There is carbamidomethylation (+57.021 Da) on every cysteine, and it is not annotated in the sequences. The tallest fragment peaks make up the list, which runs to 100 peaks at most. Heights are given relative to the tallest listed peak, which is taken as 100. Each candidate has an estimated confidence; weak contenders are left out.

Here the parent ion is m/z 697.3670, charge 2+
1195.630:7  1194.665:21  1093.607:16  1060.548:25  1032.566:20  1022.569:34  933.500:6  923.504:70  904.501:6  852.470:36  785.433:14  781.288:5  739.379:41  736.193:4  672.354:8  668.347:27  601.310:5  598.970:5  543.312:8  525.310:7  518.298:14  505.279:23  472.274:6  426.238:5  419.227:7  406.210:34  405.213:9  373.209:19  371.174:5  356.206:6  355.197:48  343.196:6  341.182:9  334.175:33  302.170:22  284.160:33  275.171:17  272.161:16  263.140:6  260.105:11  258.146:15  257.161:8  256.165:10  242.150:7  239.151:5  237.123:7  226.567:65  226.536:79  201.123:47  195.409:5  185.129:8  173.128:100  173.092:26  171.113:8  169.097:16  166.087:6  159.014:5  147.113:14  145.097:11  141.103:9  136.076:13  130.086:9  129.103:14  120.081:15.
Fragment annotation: y1 166.087, y2 237.123, y3 334.175, b4 472.274, b5 601.310, b6 672.354, b7 785.433, b9 1060.548, a9 1032.566, imm(F) 120.081
Likeliest peptide: FRAPEALFQPAF (fairly confident)
Modified residues: none | Chemical formula: C68H96N16O16 | Error: +0.3 ppm | Explained intensity: 12% | Backbone bonds with an ion: 7 of 11 | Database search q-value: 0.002 | Precursor neutral mass: 1392.719 Da

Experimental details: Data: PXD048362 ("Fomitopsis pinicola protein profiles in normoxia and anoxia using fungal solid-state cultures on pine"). Organism of origin: Fomitopsis pinicola. Cleaved with trypsin. Analysis was carried out on Orbitrap Exploris 480.